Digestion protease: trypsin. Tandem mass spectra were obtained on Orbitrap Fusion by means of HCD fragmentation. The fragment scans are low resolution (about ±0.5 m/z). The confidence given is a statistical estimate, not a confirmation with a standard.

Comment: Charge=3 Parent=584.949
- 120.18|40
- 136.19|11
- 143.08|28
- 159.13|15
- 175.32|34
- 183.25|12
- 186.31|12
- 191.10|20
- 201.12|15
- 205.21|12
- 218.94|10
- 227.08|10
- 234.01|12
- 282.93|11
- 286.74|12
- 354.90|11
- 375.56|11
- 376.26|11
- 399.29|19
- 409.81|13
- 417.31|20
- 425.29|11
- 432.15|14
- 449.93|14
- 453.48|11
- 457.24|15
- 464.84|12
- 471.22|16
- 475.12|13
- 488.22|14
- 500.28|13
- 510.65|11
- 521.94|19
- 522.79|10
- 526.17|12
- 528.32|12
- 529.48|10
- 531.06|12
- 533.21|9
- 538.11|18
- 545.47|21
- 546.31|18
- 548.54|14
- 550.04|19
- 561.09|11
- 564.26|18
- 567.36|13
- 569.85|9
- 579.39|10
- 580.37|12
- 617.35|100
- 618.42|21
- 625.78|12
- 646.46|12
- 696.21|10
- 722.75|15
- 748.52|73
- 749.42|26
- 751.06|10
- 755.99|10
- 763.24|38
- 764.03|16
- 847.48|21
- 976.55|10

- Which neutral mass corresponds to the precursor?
  Applying (m/z − 1.00728) × 3 yields 1751.825 Da.

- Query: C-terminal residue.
  Arginine, written R.

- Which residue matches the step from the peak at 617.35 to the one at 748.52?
  Delta = 131.17; match: methionine (M) (residue mass 131.04).

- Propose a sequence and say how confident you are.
  #1 SMNVITMEVMAELER 99%

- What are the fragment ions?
  617.35,y5+
748.52,y6+
175.32,y1+
749.42,y6+ M+1
847.48,y7+
545.47,b5+ or y9-H2O++
618.42,y5+ M+1
191.10,a2+
417.31,y3+
399.29,y3-H2O+
546.31,y4+
201.12,b2-H2O+
432.15,b4+
528.32,b5-NH3+ or y4-H2O+
646.46,b6+
976.55,y8+

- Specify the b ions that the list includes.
  b4 and b6.

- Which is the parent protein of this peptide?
  enoyl-CoA hydratase (BK022_15555, A0A1S1P2N7), residues 27 to 41 (not unique: other genes encoding it, 2).